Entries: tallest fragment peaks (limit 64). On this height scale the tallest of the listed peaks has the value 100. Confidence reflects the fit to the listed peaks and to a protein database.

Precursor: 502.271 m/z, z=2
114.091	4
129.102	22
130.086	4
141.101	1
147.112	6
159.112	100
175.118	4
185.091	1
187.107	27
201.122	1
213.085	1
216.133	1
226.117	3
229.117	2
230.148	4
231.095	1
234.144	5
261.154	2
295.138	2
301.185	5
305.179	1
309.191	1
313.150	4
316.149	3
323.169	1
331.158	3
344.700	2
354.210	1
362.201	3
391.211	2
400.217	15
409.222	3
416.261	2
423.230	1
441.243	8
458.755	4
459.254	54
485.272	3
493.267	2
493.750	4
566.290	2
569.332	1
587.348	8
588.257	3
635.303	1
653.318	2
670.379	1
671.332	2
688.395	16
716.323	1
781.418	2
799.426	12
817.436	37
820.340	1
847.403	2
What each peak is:
- 147.112: y1
- 234.144: y2
- 305.179: y3
- 362.201: y4
- 459.254: y5
- 587.348: y6
- 688.395: y7
- 344.700: y7^2
- 817.436: y8
- 409.222: y8^2
- 458.755: y9^2
- 187.107: b2
- 316.149: b3
- 129.102: y1-18
- 130.086: y1-17
- 216.133: y2-18
- 441.243: y5-18
- 569.332: y6-18
- 670.379: y7-18
- 799.426: y8-18
- 400.217: y8-18^2
- 159.112: a2
- 493.267: precursor-18^2
- 201.122: internal-VE-28
- 213.085: internal-ET-18
- 226.117: internal-PGA
- 229.117: internal-VE
- 230.148: internal-TK
- 231.095: internal-ET
- 313.150: internal-PGAS
- 354.210: internal-KPGA
Peptide call: SVETKPGASK, almost certain
Elemental formula: C42H74N12O16
Backbone bonds with an ion: 9 of 9
From protein: Histone H1.1 (H1-1, Q02539)
Observed mass: 1002.527 Da
Stretches of unproven order: none

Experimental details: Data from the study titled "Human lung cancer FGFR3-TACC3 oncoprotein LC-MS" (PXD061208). Source organism: Homo sapiens. Proteins were digested with trypsin. Spectra from Orbitrap Exploris 480, fragmentation method HCD.